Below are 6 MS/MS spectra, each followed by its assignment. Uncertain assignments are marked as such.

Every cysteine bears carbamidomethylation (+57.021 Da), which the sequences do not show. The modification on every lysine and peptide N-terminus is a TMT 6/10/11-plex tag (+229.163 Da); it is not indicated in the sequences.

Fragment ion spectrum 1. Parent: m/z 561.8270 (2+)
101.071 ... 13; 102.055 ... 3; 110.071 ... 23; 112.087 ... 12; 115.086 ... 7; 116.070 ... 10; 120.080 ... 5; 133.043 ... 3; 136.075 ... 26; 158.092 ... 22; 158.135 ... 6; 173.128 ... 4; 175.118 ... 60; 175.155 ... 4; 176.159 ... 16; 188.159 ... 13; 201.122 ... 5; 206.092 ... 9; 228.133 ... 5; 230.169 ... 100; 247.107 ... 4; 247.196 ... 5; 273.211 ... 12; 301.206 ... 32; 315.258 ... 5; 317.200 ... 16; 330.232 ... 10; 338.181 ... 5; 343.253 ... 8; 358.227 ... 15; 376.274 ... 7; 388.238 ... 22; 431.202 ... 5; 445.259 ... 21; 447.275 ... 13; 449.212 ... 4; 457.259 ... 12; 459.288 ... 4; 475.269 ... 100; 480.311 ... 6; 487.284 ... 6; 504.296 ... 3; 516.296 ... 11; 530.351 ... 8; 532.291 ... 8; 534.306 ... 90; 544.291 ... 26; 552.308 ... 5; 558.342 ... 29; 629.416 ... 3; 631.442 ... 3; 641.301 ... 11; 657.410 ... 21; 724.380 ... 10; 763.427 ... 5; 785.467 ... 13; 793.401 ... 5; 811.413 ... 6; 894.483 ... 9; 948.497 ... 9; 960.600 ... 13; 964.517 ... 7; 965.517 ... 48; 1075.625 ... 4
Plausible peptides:
  QSLVQYR - medium, 80%
Interpreted peaks:
y1+	175.118
y2+	338.181
b1+	358.227
b2+	445.259
b3+	558.342
b4+	657.410
b5+	785.467
y1-NH3+	158.092
y3-NH3+	449.212
a1+	330.232
a3+	530.351
a4+	629.416
imm. Q	101.071
imm. R-NH3	112.087
imm. Y	136.075
tag ion	230.169

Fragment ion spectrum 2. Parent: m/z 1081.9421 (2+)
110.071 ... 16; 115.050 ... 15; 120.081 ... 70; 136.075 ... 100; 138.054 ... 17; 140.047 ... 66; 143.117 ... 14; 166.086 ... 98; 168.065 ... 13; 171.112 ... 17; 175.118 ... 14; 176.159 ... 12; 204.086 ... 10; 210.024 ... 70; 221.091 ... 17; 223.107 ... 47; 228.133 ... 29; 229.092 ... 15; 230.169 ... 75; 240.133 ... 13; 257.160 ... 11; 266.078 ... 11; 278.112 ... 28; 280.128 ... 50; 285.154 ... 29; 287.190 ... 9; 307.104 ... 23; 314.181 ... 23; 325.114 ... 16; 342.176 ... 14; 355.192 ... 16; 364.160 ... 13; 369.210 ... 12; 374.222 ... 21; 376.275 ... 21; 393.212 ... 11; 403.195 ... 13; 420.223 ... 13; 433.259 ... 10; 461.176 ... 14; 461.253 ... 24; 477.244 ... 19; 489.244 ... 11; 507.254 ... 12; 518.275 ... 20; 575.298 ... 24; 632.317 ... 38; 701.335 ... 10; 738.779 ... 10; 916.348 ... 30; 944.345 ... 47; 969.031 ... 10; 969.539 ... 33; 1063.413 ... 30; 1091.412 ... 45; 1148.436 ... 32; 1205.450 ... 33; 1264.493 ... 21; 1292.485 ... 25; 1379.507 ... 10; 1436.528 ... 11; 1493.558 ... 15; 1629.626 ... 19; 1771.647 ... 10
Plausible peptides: none found

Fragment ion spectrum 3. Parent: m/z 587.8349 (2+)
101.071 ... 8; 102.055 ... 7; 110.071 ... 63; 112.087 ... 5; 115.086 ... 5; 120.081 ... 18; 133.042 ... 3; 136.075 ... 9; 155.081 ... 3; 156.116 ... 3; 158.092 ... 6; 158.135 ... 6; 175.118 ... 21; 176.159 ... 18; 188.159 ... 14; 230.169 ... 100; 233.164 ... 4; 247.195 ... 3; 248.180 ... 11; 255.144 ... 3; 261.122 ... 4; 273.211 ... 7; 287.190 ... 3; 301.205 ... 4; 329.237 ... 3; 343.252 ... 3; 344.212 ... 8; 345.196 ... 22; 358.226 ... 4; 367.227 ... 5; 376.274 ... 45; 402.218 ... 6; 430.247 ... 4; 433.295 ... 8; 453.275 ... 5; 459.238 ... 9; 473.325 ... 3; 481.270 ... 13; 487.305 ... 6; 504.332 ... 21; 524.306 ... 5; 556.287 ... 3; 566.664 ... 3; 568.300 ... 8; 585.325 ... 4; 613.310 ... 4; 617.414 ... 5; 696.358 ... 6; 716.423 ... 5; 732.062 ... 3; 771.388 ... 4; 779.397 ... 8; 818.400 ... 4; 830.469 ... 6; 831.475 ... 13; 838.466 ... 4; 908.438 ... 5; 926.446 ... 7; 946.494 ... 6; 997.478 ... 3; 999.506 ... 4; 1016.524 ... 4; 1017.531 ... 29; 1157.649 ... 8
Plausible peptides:
  DGGPGWK - medium, 70%
Interpreted peaks:
y1+	376.274
y4+	716.423
y6+	830.469
b1+	345.196
b2+	402.218
b3+	459.238
b4+	556.287
b5+	613.310
tag ion	230.169

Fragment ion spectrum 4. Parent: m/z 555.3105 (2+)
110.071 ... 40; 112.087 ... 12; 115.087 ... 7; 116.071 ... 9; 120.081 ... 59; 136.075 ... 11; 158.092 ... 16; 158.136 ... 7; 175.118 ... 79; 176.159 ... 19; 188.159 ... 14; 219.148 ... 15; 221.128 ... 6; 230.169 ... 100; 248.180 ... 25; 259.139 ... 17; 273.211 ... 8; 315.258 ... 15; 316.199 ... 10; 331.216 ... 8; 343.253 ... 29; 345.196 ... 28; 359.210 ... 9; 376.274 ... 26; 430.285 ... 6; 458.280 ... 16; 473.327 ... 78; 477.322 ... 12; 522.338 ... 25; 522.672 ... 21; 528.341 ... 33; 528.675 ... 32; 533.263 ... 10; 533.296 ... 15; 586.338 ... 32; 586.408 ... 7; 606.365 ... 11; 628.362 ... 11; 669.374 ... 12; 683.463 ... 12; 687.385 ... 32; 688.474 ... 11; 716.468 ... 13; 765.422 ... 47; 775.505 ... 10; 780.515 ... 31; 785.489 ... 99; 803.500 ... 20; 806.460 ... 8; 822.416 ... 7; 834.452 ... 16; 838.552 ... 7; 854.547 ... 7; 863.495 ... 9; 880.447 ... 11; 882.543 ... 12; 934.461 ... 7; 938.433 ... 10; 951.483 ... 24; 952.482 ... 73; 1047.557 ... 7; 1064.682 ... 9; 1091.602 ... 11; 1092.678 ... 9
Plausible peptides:
  DLQTFTR - fairly high, 85%
Modified residues: only the fixed ones; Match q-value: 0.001
Interpreted peaks:
y1+	175.118
y6+	765.422
b1+	345.196
b2+	458.280
b3+	586.338
b4+	687.385
b5+	834.452
y1-NH3+	158.092
y2-NH3+	259.139
b4-H2O+	669.374
a2+	430.285
a5+	806.460
imm. R-NH3	112.087
imm. F	120.081
tag ion	230.169

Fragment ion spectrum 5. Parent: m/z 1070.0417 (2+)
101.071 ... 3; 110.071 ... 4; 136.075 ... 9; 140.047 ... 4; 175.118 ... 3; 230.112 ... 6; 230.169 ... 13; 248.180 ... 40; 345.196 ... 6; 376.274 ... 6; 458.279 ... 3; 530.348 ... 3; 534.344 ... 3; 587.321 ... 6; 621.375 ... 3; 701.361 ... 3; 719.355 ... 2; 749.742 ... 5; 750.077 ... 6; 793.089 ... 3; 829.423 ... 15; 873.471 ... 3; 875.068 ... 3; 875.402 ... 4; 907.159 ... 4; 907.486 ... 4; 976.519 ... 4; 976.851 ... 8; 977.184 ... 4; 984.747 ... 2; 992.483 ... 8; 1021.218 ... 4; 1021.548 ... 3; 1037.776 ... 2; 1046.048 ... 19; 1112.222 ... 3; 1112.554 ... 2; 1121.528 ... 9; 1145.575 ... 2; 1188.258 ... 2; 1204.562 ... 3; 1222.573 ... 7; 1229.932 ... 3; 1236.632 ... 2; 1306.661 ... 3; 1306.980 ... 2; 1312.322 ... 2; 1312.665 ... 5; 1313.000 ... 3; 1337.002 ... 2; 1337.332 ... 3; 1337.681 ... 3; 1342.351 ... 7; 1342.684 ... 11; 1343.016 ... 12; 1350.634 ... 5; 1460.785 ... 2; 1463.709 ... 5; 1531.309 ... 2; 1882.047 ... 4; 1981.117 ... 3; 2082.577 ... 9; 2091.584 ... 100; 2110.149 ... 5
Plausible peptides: unassigned

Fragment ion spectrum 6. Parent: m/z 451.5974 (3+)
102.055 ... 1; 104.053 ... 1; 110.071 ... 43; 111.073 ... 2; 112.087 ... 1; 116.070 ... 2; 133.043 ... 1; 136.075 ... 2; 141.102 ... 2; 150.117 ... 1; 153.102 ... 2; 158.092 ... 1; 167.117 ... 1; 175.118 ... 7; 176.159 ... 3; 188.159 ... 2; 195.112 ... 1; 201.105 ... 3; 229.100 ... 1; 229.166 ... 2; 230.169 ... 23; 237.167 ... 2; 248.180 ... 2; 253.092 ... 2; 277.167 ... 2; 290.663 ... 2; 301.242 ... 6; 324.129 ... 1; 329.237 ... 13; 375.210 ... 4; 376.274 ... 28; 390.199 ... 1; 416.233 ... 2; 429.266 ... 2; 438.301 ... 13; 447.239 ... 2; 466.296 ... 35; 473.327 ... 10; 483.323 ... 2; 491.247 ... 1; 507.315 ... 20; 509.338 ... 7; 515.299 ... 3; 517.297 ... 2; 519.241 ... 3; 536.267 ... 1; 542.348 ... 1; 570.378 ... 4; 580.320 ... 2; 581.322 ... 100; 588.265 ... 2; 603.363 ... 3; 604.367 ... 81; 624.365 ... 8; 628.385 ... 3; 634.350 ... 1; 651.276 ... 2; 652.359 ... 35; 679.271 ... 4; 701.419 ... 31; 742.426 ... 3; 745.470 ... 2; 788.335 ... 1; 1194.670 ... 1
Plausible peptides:
  VHDAPPMK - high, 98%
Modified residues: only the fixed ones; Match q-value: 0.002
Interpreted peaks:
y1+	376.274
y2+	507.315
y3+	604.367
y4+	701.419
b1+	329.237
b2+	466.296
b3+	581.322
b4+	652.359
b5++	375.210
b4-H2O+	634.350
a1+	301.242
a2+	438.301
a4+	624.365
PP-CO internal	167.117
PP internal	195.112
PM-CO internal	201.105
PM internal	229.100
HD internal	253.092
HDA internal	324.129
imm. M	104.053
imm. H	110.071
tag ion	230.169
imm. H iso1	111.073

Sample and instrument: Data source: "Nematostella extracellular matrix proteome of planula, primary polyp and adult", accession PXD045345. The sample was obtained from Nematostella vectensis. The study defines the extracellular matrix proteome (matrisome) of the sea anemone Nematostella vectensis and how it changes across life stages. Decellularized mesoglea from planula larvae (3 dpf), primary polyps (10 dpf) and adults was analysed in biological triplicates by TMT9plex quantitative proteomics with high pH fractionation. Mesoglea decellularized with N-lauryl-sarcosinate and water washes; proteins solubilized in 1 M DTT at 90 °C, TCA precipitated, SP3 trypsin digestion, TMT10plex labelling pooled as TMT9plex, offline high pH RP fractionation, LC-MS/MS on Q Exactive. The peptides result from digestion with trypsin. Run on Q Exactive.